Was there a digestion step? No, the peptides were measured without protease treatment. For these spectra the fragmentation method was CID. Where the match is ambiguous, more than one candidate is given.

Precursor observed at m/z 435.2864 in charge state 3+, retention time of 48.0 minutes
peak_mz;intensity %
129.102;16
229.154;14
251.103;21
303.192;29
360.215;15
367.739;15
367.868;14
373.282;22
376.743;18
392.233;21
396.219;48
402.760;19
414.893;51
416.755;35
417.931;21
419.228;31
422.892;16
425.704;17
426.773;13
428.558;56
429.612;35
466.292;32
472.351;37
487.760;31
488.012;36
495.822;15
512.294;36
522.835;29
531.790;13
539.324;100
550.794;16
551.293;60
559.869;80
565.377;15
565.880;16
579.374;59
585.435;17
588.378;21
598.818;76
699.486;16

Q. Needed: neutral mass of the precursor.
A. Using (m/z − 1.00728) × 3, the mass is 1302.837 Da.

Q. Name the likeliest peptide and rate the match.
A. GKKYKNIVLLK, 99%

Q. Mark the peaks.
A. 129.10 [y1-H2O] | 303.19 [b5(2+)] | 360.22 [b6(2+)] | 373.28 [y3] | 416.76 [b7(2+)] | 429.61 [parent-NH3(3+)] | 466.29 [b8(2+)] | 472.35 [y4] | 495.82 [y8(2+)] | 522.84 [b9(2+)] | 559.87 [y9(2+)] | 579.37 [b10(2+)] | 585.44 [y5] | 699.49 [y6]

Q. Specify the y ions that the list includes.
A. y3, y4, y5, y6, y8 and y9.